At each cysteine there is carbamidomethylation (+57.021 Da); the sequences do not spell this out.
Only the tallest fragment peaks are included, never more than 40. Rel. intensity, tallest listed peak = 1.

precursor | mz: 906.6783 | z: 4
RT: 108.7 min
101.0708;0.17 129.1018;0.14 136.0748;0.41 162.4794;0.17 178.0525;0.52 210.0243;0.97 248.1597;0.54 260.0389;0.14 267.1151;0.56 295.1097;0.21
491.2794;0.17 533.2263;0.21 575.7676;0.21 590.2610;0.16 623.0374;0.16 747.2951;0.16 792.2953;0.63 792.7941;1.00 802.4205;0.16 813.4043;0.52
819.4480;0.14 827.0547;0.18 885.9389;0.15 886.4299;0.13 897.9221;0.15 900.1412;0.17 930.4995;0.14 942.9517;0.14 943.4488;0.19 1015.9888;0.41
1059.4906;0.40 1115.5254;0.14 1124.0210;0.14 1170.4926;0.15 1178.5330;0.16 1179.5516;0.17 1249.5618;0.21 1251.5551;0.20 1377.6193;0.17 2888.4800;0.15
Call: MYEQQRDNLAQQSFNMEQANYTIQSLKDTK via the M+1 peak [fair]; or MYEQQRDNLAQQSFNMEQAN(+0.98)YTIQSLKDTK [speculative]; or MYEQQRDNLAQQSFNMEQ(+0.98)ANYTIQSLKDTK [speculative]
Organism: Homo sapiens; Precursor neutral mass: 3622.684 Da (M+1 peak)
What each peak is, taking the likeliest candidate:
101.0708: imm(Q)
129.1018: y1-H2O
136.0748: imm(Y)
248.1597: y2
267.1151: a2
295.1097: b2
491.2794: y4
533.2263: b8++
802.4205: y7-NH3
819.4480: y7
1015.9888: y17++
1178.5330: b9
1249.5618: b10
1377.6193: b11

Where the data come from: Taxon: Homo sapiens. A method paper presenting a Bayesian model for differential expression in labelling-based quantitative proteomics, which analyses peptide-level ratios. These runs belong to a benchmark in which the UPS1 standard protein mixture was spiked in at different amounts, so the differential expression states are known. Conditions of this sample: material: UPS1 protein standard spike-in; dose: 300 fmol UPS1; method: Q Exactive shotgun LC-MS/MS. Protein digestion was performed with trypsin. These are HCD spectra.